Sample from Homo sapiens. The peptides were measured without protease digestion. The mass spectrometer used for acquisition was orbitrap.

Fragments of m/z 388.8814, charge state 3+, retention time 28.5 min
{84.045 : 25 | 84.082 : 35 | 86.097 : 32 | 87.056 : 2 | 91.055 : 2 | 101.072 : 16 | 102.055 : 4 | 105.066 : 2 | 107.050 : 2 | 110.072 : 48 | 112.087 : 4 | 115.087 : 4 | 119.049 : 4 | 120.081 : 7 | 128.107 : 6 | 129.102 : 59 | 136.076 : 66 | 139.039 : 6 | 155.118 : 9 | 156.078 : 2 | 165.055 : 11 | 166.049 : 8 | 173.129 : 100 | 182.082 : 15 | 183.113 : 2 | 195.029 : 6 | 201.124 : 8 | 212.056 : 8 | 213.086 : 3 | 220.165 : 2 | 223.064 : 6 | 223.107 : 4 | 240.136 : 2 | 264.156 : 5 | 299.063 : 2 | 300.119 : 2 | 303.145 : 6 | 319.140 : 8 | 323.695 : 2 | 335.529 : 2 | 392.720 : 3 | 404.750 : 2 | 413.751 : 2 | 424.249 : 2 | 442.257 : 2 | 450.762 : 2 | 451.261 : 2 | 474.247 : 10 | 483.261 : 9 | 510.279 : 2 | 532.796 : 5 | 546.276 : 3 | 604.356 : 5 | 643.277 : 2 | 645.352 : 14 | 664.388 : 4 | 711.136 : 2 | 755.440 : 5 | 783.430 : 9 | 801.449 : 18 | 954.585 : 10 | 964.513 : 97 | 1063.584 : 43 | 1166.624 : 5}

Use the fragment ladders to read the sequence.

With a charge of 3+, the precursor at m/z 388.8814 amounts to 1163.622 Da as a neutral molecule.

For the y series, read from the C-terminus and start from water plus a proton (19.018):
y1 182.082: +163.064 = Y
y2 319.140: +137.058 = H
y4 546.276: +227.136 = a gap consistent with A + R, or L/I + N, or Q + V
y5 645.352: +99.076 = V
y6 801.449: +156.097 = R
y7 964.513: +163.064 = Y
y8 1063.584: +99.071 = V
The last y ion falls 101.05 short of MH+, which corresponds to T

The steps fix TVYRV[227.136]HY, where a mass stands for residues that they leave open.

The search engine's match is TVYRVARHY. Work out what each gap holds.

227.136 = AR (calculated 227.138)
Total: 1163.620 Da calculated, 1163.622 Da from the precursor.

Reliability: firm, 99%
Peak annotations: 182.082 y1, 319.140 y2, 546.276 y4, 645.352 y5, 801.449 y6, 964.513 y7, 1063.584 y8, 201.124 b2, 474.247 y7-NH3 2+, 183.113 b2-H2O, 173.129 a2, 110.072 H immonium, 112.087 R-NH3 immonium, 136.076 Y immonium